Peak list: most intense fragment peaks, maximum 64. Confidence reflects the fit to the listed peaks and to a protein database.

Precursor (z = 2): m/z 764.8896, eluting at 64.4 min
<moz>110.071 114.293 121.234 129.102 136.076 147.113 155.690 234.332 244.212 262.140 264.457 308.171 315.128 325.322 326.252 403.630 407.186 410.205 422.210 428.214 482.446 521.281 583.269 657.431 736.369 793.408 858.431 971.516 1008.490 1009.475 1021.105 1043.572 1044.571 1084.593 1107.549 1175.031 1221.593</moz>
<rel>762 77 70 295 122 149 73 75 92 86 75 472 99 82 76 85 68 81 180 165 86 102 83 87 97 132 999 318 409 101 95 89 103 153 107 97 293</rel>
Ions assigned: {"Imm-H": 110.071, "b3": 308.171, "y10": 1008.490, "y1-H2O": 129.102, "y12": 1221.593, "b4": 422.210, "y1": 147.113, "y7": 793.408, "Imm-Y": 136.076, "y11": 1107.549, "b5": 521.281, "b8": 736.369, "y2": 262.140, "y5": 583.269, "y3-H2O": 407.186}
Candidate sequences:
1. VAHNVGSAPLSAYDK, probability 99%
Molecular formula: C67H105N19O22 | Theoretical neutral mass: 1527.7682 Da | Error: -2.3 ppm | Intensity explained: 51% | Backbone bonds with an ion: 7 of 14 | Source protein: Cytotoxicity-associated immunodominant antigen (cagA, Q9ZLT1) | Location: 1085-1099 | Order not shown by the fragments: V1-H3, G6-A8, P9-L10, S11-Y13

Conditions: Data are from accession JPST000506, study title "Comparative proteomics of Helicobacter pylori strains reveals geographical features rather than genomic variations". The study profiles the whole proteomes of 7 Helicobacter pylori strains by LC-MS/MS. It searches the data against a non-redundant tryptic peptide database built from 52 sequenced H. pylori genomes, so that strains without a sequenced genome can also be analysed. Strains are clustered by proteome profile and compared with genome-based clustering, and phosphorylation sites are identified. The sample: organism: Helicobacter pylori. Digest: trypsin.